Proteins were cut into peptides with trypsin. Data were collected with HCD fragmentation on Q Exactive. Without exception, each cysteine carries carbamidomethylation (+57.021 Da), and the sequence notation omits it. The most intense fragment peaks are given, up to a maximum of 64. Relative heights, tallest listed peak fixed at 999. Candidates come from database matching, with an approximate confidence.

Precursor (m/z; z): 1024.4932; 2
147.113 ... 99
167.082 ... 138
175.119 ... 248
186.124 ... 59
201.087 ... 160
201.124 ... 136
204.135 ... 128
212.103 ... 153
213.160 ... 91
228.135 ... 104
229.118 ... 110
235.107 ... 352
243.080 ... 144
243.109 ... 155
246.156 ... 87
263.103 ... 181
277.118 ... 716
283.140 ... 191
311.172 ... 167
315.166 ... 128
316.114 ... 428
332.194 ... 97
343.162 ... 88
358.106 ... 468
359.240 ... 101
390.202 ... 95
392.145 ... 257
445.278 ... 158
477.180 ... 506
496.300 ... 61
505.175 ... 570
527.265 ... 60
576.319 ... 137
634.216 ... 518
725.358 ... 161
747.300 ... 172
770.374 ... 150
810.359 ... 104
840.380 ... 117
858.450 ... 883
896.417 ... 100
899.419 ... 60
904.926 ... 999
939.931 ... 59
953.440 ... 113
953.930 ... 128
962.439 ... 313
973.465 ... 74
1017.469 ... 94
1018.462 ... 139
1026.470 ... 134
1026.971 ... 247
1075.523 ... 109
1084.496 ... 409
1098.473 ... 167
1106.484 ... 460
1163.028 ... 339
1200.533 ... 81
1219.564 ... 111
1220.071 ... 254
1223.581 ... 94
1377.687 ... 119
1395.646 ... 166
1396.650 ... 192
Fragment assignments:
147.113 → y1 +K
204.135 → y2 +G
332.194 → y3 +Q
445.278 → y4 +L
576.319 → y5 +M
858.450 → y8 +PGQ
1377.687 → y13
201.087 → b2 +AE
316.114 → b3 +D
186.124 → y2-H2O
315.166 → y3-NH3
810.359 → b8-NH3
Potential peptides:
1) AEDLNQGVFTDPGQMLQGK - 99%
Modified residues: none
Chemical formula: C87H138N24O31S
Calculated mass: 2046.9681 Da
Precursor mass error: +1.9 ppm
Cleavages seen: 9 of 18
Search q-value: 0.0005